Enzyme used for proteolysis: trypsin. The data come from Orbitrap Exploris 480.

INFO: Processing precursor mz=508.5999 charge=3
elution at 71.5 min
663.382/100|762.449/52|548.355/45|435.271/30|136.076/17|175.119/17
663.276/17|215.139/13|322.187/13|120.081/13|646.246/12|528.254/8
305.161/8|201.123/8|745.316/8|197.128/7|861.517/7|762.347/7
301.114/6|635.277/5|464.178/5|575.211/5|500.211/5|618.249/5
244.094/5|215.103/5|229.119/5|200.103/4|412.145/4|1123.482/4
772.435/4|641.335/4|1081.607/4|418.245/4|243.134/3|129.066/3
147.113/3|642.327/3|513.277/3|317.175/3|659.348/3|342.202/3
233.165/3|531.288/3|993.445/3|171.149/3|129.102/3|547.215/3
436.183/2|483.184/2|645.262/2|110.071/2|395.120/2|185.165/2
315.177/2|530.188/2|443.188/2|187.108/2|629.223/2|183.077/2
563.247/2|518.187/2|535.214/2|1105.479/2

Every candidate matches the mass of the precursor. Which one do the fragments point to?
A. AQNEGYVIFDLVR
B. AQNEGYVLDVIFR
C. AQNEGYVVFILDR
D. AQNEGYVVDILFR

Select D (AQNEGYVVDILFR). b and y ion matches: 9 for A, 11 for B, 10 for C and 13 for D.

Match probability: 0.99
Annotated peaks: 175.119 = y1 +R, 322.187 = y2 +F, 435.271 = y3 +L, 548.355 = y4 +I, 663.382 = y5 +D, 762.449 = y6 +V, 861.517 = y7 +V, 1081.607 = y9 +GY, 200.103 = b2 +AQ, 443.188 = b4 +NE, 500.211 = b5 +G, 663.276 = b6 +Y, 762.347 = b7 +V, 305.161 = y2-17, 418.245 = y3-17, 183.077 = b2-17, 483.184 = b5-17, 645.262 = b6-18, 646.246 = b6-17, 745.316 = b7-17, 635.277 = a6, 187.108 = int(VD-28), 201.123 = int(DI-28), 215.103 = int(VD), 229.119 = int(DI), 244.094 = int(NE), 301.114 = int(NEG), 342.202 = int(DIL), 464.178 = int(NEGY), 120.081 = imm. F, 136.076 = imm. Y